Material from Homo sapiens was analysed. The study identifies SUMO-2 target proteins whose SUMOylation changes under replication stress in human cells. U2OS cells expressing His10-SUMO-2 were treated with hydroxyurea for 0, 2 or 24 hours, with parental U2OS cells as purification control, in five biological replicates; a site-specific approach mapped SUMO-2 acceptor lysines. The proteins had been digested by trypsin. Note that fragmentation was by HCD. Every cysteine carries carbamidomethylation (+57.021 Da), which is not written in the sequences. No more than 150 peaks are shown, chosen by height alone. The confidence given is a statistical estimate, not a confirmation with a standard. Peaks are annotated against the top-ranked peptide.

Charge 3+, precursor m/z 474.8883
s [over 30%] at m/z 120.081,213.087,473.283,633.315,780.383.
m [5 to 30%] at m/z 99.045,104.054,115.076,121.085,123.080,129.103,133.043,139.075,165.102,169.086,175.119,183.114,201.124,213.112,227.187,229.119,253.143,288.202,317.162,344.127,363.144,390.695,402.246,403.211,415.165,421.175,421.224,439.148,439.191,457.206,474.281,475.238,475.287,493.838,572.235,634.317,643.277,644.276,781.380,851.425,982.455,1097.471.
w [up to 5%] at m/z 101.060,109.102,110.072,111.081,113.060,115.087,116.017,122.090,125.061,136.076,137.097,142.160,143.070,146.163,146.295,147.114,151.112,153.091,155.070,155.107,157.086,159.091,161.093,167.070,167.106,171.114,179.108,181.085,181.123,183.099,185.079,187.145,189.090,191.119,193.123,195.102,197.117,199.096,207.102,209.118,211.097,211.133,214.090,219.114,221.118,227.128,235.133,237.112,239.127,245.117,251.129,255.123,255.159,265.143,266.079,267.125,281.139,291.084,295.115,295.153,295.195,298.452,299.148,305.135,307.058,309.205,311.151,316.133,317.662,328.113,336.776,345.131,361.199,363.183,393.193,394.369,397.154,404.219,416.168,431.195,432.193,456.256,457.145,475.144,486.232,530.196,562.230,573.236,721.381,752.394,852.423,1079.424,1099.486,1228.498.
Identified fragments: M immonium 104.05, F immonium 120.08, F immonium M+1 121.09, F immonium M+2 122.09, C(cam) immonium 133.04, y1 175.12, internal-AF-CO 191.12, a2 201.12, internal-DP 213.09, internal-DP M+1 214.09, internal-AF 219.11, b2 229.12, y2 288.20, y5++ 317.16, y5++ M+1 317.66, internal-DPD 328.11, internal-PDM 344.13, internal-PDM M+1 345.13, y6++ 390.70, y3 402.25, internal-PDMA 415.17, internal-PDMA M+1 416.17, y4-NH3 456.26, y4 473.28, internal-PDMAF 562.23, b5 572.24, b5 M+1 573.24, y5 633.32, y5 M+1 634.32, b6 643.28, b6 M+1 644.28, y6 780.38, y6 M+1 781.38, y7 851.43, y7 M+1 852.42, y8 982.46, y9 1097.47
Putative peptide: LDPDMAFCANIR 99%
Formula: C60H95N17O19S2
Calculated monoisotopic mass: 1421.6432 Da
Mass error: -0.1 ppm
Bonds covered: 10 of 11
Observed mass: 1421.643 Da
Stretches of unproven order: L1-D2